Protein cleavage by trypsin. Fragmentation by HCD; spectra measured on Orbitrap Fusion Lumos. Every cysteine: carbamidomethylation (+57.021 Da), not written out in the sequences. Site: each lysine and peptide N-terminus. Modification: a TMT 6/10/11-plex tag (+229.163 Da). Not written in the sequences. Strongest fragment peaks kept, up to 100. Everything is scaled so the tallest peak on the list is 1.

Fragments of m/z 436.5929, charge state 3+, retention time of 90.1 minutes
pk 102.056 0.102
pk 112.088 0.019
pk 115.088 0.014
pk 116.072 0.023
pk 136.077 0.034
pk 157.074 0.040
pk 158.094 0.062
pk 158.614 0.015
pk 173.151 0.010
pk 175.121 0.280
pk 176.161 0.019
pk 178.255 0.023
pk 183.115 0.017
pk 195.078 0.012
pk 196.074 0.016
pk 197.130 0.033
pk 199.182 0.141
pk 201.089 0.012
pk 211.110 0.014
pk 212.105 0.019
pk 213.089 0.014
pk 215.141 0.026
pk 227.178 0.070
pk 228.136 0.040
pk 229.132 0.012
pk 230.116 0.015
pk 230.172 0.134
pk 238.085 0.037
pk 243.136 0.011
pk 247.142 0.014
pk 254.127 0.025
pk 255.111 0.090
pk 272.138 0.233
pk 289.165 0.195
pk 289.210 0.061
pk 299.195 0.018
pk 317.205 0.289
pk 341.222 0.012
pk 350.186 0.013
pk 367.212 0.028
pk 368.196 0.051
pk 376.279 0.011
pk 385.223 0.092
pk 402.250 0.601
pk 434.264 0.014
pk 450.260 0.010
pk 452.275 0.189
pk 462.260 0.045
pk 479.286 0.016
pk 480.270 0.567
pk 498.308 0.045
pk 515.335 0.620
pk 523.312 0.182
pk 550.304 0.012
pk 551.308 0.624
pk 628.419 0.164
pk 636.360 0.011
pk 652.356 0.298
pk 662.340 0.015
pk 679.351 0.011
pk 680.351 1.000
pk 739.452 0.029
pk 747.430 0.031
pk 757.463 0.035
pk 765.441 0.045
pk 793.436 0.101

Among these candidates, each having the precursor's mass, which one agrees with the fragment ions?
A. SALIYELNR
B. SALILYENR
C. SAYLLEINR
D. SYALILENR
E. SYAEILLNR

E, namely SYAEILLNR. b and y ions that find a matching peak: 4 for A, 3 for B, 6 for C, 6 for D and 11 for E.

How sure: 99%
Fragment assignments: 680.351 -> b4; 551.308 -> b3; 515.335 -> y4; 402.250 -> y3; 480.270 -> b2; 652.356 -> a4; 317.205 -> b1; 175.121 -> y1; 272.138 -> y2-NH3; 289.165 -> y2; 452.275 -> a2; 523.312 -> a3; 628.419 -> y5; 199.182 -> int(IL-CO); 230.172 -> whole tag; 102.056 -> imm. E; 793.436 -> b5; 385.223 -> y3-NH3; 227.178 -> int(IL); 158.094 -> y1-NH3; 289.210 -> a1; 498.308 -> y4-NH3; 765.441 -> a5; 462.260 -> b2-H2O; 228.136 -> int(LN); 757.463 -> y6; 136.077 -> imm. Y; 739.452 -> y6-H2O; 215.141 -> int(EI-CO); 112.088 -> imm. R-NH3; 662.340 -> b4-H2O; 201.089 -> int(AE); 341.222 -> int(LLN); 243.136 -> int(EI)